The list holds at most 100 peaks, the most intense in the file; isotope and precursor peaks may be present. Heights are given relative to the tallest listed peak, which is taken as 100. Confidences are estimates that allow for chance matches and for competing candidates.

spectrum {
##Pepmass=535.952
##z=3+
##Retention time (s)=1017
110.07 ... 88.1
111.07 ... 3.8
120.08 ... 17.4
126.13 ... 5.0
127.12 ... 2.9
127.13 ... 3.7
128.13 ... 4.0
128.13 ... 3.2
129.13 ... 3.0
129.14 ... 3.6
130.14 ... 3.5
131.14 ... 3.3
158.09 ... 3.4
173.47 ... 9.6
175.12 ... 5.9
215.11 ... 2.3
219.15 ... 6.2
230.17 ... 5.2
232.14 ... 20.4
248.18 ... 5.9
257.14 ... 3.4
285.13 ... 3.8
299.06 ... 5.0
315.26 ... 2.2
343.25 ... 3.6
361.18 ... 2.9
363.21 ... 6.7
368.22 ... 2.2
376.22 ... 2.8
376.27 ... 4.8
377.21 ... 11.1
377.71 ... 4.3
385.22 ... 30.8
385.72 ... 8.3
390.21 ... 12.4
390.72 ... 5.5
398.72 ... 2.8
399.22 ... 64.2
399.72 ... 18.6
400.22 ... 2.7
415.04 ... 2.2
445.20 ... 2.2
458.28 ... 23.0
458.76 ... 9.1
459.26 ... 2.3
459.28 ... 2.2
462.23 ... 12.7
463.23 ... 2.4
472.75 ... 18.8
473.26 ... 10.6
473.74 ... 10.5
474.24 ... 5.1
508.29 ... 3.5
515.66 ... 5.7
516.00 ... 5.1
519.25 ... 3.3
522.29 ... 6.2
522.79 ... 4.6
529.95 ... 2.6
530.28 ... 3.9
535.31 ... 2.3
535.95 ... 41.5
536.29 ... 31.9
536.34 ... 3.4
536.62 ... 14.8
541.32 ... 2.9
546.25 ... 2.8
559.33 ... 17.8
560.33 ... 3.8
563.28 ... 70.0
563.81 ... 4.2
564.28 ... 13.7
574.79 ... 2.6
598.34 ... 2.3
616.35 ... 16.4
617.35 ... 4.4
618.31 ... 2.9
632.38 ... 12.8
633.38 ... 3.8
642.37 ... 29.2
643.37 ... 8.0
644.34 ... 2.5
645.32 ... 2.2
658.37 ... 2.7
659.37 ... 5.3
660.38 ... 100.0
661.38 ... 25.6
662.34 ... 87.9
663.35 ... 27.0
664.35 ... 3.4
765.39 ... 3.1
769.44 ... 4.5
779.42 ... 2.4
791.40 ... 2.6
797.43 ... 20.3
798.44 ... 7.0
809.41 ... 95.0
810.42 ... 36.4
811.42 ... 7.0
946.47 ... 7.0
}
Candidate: [+229.1629]-IDTTHFVTTEGR, confident
Chemical formula: C67[13C]4H113N18[15N]O23
Calculated mass: 1604.8361 Da
Cleavages seen: 11 of 11
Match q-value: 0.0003
Taxon: Chaetomium thermophilum
Observed mass: 1604.834 Da
Order not fixed by the main ion series: none
Interpreted peaks: 660.38 [b_4]; 809.41 [y_7]; 110.07 [Imm-H]; 662.34 [y_6]; 563.28 [y_5]; 399.22 [b_5++]; 535.95 [precursor+++]; 810.42 [y_7 isotope]; 536.29 [precursor+++ isotope]; 642.37 [b_4-H2O]; 663.35 [y_6 isotope]; 661.38 [b_4 isotope]; 458.28 [b_2]; 232.14 [y_2]; 797.43 [b_5]; 472.75 [b_6++]; 399.72 [b_5++ isotope]; 559.33 [b_3]; 120.08 [Imm-F]; 536.62 [precursor+++ 2nd isotope]; 564.28 [y_5 isotope]; 632.38 [a_4]; 462.23 [y_4]; 390.21 [b_5-H2O++]; 473.26 [b_6++ isotope]; 473.74 [y_8++]; 643.37 [b_4-H2O isotope]; 798.44 [b_5 isotope]; 946.47 [y_8]; 811.42 [y_7 2nd isotope]; 522.29 [b_7++]; 175.12 [y_1]; 390.72 [b_5-H2O++ isotope]; 230.17 [intact tag]; 474.24 [y_8++ isotope]; 126.13 [reporter]; 522.79 [b_7++ isotope]; 769.44 [a_5]; 563.81 [b_8-H2O++]; 128.13 [reporter]; 530.28 [precursor-NH3+++]; 285.13 [int(HF)]; 633.38 [a_4 isotope]; 111.07 [Imm-H isotope]; 560.33 [b_3 isotope]; 127.13 [reporter]; 343.25 [b_1]; 129.14 [reporter]; 130.14 [reporter]; 257.14 [int(HF-CO)]; 158.09 [y_1-NH3]; 664.35 [y_6 2nd isotope]; 131.14 [reporter]; 128.13 [reporter]; 129.13 [reporter]; 127.12 [reporter]; 361.18 [y_3]; 541.32 [b_3-H2O]; 546.25 [y_5-NH3]; 400.22 [b_5++ 2nd isotope]; 574.79 [y_10++]; 791.40 [y_7-H2O]; 529.95 [precursor-H2O+++]; 644.34 [y_6-H2O]; 463.23 [y_4 isotope]; 779.42 [b_5-H2O]; 215.11 [y_2-NH3]; 459.28 [b_2 isotope]; 445.20 [y_4-NH3]; 315.26 [a_1]; 645.32 [y_6-NH3]

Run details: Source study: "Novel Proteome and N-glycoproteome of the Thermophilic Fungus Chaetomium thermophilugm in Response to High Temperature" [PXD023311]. Sample: Thermochaetoides thermophila. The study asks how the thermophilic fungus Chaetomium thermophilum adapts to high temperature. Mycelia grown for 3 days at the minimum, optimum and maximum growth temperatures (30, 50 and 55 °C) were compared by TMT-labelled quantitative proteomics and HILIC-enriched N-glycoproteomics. Sample conditions: strain: CGMCC 3.17990; material: mycelium; medium: CCM medium; time: 3 days growth; temperature: 30, 50 and 55 °C mixed in one TMT set; fraction: 18. The digesting enzyme was trypsin. The peptide ions were fragmented by HCD; the mass spectrometer was Q Exactive Plus.